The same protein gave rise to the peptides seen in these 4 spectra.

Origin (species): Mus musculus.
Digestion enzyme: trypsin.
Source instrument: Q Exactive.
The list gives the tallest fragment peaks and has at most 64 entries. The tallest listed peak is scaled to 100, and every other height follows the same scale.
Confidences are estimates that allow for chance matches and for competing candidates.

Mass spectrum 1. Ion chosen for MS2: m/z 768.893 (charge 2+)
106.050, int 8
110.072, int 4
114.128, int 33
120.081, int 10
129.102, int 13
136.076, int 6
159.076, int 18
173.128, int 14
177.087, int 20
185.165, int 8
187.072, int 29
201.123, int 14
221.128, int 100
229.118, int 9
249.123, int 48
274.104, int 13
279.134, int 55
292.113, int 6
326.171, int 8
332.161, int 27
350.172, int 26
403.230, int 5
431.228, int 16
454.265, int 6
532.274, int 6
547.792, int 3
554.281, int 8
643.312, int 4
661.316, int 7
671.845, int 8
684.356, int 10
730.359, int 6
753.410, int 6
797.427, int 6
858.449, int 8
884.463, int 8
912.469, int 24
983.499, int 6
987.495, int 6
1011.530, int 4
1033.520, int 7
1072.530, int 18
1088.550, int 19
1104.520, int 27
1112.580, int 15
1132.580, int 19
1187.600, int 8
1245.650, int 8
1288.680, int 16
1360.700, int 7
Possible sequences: {"TFTVTEKPEVIDAS": "99%"}
What each peak is: y1 = 106.050; immonium F = 120.081; y2-H2O = 159.076; int(TV-CO) = 173.128; y2 = 177.087; int(DA) = 187.072; int(TV) = 201.123; a2 = 221.128; int(EV) = 229.118; b2 = 249.123; y3-H2O = 274.104; y3 = 292.113; int(PEV) = 326.171; b3-H2O = 332.161; b3 = 350.172; b4-H2O = 431.228; int(KPEV) = 454.265; b5-H2O = 532.274; int(PEVID) = 554.281; b6-H2O = 661.316; b12-H2O^2 = 671.845; y7 = 730.359; y8 = 858.449; y9 = 987.495; b9 = 1033.520; y10 = 1088.550; b10 = 1132.580; y11 = 1187.600; b11 = 1245.650; y12 = 1288.680; b12 = 1360.700

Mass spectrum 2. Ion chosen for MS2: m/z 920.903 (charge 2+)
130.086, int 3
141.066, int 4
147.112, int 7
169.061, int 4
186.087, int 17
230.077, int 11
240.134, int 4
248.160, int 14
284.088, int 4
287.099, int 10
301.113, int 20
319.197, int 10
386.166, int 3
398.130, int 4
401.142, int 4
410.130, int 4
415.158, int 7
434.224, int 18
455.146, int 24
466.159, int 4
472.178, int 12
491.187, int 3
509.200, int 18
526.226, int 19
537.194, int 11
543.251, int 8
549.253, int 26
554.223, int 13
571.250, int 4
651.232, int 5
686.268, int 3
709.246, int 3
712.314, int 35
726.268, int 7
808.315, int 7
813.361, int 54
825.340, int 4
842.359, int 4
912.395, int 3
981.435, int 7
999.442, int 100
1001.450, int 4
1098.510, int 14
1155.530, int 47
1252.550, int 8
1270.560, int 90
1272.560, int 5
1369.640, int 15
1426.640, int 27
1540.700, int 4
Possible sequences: {"ANDNGVDGVWTYDDATK": "99%"}
What each peak is: y1-NH3 = 130.086; y1 = 147.112; b2-NH3 = 169.061; b2 = 186.087; int(ND) = 230.077; y2 = 248.160; b3-NH3 = 284.088; int(DNG) = 287.099; b3 = 301.113; y3 = 319.197; int(DNGV) = 386.166; b4-NH3 = 398.130; int(NDNG) = 401.142; b4 = 415.158; y4 = 434.224; b5-NH3 = 455.146; b5 = 472.178; a6 = 543.251; y5 = 549.253; b6-NH3 = 554.223; b6 = 571.250; b7 = 686.268; y6 = 712.314; b8-NH3 = 726.268; y7 = 813.361; b9-NH3 = 825.340; b9 = 842.359; prec-NH3^2 = 912.395; y8-H2O = 981.435; y8 = 999.442; y9 = 1098.510; y10 = 1155.530; y11-H2O = 1252.550; y11 = 1270.560; y12 = 1369.640; y13 = 1426.640; y14 = 1540.700

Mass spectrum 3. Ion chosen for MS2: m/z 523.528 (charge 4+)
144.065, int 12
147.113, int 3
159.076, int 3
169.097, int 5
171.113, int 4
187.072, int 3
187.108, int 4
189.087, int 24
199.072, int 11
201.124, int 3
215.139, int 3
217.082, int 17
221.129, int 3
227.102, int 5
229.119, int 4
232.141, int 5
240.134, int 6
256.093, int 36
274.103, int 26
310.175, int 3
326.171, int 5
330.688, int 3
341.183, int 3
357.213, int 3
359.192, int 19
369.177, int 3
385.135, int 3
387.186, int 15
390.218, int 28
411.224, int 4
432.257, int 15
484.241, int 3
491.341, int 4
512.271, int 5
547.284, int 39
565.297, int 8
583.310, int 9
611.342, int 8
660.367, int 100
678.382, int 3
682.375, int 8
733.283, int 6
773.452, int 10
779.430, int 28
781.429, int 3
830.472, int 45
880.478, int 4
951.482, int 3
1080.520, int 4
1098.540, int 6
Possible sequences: {"EKPEVIDASELTPAVTTYK": "98%"}
What each peak is: y1 = 147.113; b3-H2O^2 = 169.097; b2-H2O = 240.134; int(DAS-H2O) = 256.093; int(DAS) = 274.103; y2 = 310.175; int(PEV) = 326.171; int(IDAS) = 387.186; y7^2 = 390.218; y3 = 411.224; b4 = 484.241; y4 = 512.271; b5-H2O = 565.297; b5 = 583.310; y5 = 611.342; b6-H2O = 678.382; y6 = 682.375; y7 = 779.430; y8 = 880.478; b9-H2O = 951.482; b10-H2O = 1080.520; b10 = 1098.540

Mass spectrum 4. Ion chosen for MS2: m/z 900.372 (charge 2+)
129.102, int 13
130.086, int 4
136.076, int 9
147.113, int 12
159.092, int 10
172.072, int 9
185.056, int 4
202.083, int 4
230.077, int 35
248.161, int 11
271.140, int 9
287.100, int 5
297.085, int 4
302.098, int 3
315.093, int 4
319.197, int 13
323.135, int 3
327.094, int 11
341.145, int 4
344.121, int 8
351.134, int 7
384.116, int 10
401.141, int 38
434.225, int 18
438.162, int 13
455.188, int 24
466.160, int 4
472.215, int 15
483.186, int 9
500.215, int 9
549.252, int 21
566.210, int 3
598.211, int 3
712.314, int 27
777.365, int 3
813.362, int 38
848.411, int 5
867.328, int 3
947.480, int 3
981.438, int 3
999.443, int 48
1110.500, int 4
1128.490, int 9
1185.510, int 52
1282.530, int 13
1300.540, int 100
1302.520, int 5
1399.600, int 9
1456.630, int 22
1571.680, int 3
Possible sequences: {"NDNGVDGEWTYDDATK": "99%"}
What each peak is: y1-H2O = 129.102; y1-NH3 = 130.086; immonium Y = 136.076; y1 = 147.113; immonium W = 159.092; int(NG) = 172.072; a2 = 202.083; b2 = 230.077; y2 = 248.161; int(NGV) = 271.140; int(DNG) = 287.100; int(DGE) = 302.098; y3 = 319.197; b3-NH3 = 327.094; b3 = 344.121; b4-NH3 = 384.116; b4 = 401.141; y4 = 434.225; a5 = 472.215; b5-NH3 = 483.186; b5 = 500.215; y5 = 549.252; b6-NH3 = 598.211; y6 = 712.314; y7 = 813.362; y8-H2O = 981.438; y8 = 999.443; y9 = 1128.490; y10 = 1185.510; y11-H2O = 1282.530; y11 = 1300.540; y12 = 1399.600; y13 = 1456.630

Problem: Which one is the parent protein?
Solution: Immunoglobulin G-binding protein G (spg, P06654, Streptococcus sp.).

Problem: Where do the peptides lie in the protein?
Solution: NDNGVDGEWTYDDATK (261-276), TFTVTEKPEVIDAS (277-290), EKPEVIDASELTPAVTTYK (282-300), ANDNGVDGVWTYDDATK (330-346).

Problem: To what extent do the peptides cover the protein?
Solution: Coverage by residue: 57 of 448 (13%).